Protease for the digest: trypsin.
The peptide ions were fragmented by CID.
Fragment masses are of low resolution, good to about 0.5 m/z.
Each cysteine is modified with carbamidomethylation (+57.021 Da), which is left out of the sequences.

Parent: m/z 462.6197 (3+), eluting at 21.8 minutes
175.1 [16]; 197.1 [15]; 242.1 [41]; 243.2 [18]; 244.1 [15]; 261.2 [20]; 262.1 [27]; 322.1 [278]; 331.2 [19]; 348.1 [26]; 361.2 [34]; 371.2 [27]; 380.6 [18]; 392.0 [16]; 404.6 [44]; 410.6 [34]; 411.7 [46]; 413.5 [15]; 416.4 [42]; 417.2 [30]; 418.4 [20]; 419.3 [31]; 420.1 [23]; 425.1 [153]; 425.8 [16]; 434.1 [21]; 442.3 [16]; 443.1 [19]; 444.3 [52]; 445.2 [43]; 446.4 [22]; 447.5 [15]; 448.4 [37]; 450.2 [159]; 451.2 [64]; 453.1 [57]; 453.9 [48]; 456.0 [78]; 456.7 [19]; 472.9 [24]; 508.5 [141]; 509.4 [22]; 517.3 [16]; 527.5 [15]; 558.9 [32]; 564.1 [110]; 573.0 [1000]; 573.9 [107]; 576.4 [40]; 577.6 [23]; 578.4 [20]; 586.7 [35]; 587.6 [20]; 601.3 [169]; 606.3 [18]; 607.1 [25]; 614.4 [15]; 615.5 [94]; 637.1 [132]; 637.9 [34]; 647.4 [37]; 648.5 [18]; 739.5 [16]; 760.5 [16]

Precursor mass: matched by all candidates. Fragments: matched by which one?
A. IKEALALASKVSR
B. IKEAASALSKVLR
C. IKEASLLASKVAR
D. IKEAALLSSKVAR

Answer: A
The matched b and y ions number 17 for A, 9 for B, 11 for C and 14 for D.

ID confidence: 0.99
Assignments:
- y2, 262.1
- y3, 361.2
- y5, 576.4
- y6, 647.4
- y8++, 416.4
- y9++, 472.9
- y10++, 508.5
- y11++, 573.0
- y12++, 637.1
- b2, 242.1
- b3, 371.2
- y11-H2O++, 564.1
- y12+++ or b4-NH3, 425.1
- y6 iso1, 648.5